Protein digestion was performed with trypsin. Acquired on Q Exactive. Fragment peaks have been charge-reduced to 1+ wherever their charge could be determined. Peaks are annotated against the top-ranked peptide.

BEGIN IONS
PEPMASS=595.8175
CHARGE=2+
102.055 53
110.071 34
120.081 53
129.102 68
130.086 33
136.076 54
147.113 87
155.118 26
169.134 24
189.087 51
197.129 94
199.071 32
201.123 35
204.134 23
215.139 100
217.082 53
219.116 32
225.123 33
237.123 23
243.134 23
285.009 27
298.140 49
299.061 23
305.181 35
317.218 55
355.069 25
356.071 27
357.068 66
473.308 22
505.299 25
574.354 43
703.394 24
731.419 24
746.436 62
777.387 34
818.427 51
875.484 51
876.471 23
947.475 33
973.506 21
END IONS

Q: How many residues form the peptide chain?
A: Its length is 11 residues.

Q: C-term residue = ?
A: K = lysine.

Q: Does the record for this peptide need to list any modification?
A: The answer is no.

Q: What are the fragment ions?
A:
- 147.113: y1
- 204.134: y2
- 305.181: y3
- 505.299: y5
- 746.436: y7
- 875.484: y8
- 217.082: b2
- 129.102: y1-H2O
- 130.086: y1-NH3
- 199.071: b2-H2O
- 298.140: b3-H2O
- 189.087: a2
- 102.055: imm. E

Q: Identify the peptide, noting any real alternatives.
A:
#1 DTVEIQTVTGK | 99%

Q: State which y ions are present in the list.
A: y1, y2, y3, y5, y7 and y8.

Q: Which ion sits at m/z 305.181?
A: The m/z 305.181 peak is y3, meaning the last 3 residues (TGK), charge 1+.

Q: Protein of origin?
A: Fgg protein (fgg, Q7ZVG7), residues 161 to 171.

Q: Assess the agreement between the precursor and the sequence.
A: With a calculated m/z of 595.8168, the error comes to +1.2 ppm.